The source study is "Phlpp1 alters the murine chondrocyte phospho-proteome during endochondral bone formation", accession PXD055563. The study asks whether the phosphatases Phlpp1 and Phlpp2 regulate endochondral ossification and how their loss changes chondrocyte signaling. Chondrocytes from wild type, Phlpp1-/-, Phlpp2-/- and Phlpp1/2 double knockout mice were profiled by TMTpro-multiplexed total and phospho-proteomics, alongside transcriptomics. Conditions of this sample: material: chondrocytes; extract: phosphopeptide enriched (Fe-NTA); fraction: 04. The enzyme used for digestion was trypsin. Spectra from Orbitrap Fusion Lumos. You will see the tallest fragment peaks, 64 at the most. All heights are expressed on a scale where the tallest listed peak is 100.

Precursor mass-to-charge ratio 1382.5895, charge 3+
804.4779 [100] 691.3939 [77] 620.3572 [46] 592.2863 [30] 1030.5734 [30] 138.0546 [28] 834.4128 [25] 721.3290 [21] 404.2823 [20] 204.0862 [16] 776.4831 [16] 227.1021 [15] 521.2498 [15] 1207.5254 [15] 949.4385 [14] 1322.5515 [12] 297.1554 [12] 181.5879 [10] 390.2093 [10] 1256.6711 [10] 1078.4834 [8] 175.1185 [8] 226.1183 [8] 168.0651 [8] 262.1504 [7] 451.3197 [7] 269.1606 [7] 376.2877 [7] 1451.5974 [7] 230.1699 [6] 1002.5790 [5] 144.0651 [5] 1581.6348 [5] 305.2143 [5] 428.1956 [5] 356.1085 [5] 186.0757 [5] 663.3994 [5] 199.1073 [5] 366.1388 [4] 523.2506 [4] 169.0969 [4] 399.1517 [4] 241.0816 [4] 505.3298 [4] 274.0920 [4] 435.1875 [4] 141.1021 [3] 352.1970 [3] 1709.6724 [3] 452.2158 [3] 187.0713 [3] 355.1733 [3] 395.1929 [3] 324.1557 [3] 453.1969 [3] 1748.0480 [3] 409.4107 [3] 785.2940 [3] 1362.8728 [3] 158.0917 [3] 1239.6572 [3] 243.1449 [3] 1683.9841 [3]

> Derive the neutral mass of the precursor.
M = (m/z − 1.00728) × 3 = 4144.747 Da.

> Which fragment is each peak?
804.4779: b5+
691.3939: b4+
620.3572: b3+
592.2863: y5+
1030.5734: b7+
834.4128: y7+
721.3290: y6+
404.2823: b1+
776.4831: a5+
227.1021: PE internal
521.2498: y4+
1207.5254: y10+
949.4385: y8+
1322.5515: y11+
297.1554: PAGA internal
390.2093: y3+
1256.6711: b9+
1078.4834: y9+
175.1185: y1+
226.1183: PAG internal
262.1504: y2+
376.2877: a1+
1451.5974: y12+
1002.5790: a7+
305.2143: whole tag
428.1956: PAGAM internal
663.3994: a4+
199.1073: PE-CO internal
523.2506: PEPAGA internal
169.0969: PA internal
505.3298: b2+
141.1021: PA-CO internal
1709.6724: y14+
452.2158: PEPAG internal
187.0713: DA internal
395.1929: PEPA internal
324.1557: PEP internal
453.1969: PEPE internal
158.0917: y1-NH3+

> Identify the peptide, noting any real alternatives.
- [+304.2071]-VTDALPEPEPAGAMAAS[+79.9663]EEGEEEEDEEDLEAMQSR, probability 0.99

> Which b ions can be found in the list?
b1, b2, b3, b4, b5, b7 and b9.

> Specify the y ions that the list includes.
y1, y2, y3, y4, y5, y6, y7, y8, y9, y10, y11, y12 and y14.

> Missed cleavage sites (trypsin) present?
There are none.